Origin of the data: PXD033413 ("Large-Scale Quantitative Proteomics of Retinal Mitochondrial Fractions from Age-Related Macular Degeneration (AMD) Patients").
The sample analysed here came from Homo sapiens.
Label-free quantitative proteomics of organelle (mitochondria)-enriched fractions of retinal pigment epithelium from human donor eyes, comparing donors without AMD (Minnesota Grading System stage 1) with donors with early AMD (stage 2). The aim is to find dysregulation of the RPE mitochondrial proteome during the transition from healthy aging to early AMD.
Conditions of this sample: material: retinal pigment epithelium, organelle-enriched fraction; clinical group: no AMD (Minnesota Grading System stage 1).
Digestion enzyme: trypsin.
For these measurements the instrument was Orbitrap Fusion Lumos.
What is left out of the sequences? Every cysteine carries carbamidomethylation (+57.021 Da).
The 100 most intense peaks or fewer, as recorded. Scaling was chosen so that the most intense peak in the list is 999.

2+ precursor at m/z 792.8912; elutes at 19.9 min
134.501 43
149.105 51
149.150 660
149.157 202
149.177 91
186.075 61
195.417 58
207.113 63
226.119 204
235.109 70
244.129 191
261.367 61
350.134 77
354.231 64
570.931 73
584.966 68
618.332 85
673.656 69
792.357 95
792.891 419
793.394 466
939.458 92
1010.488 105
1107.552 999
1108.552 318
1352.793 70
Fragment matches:
y6	618.33
y9 +GTY	939.46
y10 +A	1010.49
y11 +P	1107.55
b2 +YA	235.11
b3 +D	350.13
a2	207.11
prec^2	792.89
PAG internal	226.12
DK internal	244.13
prec^2 M+1	793.39
y11 M+1	1108.55
Peptide call: YADKPAGTYSGGNKR
Estimated confidence: fairly confident, 90%
Modifications: none
Theoretical neutral mass: 1583.7692 Da
Error: -0.9 ppm
Measured neutral mass: 1583.768 Da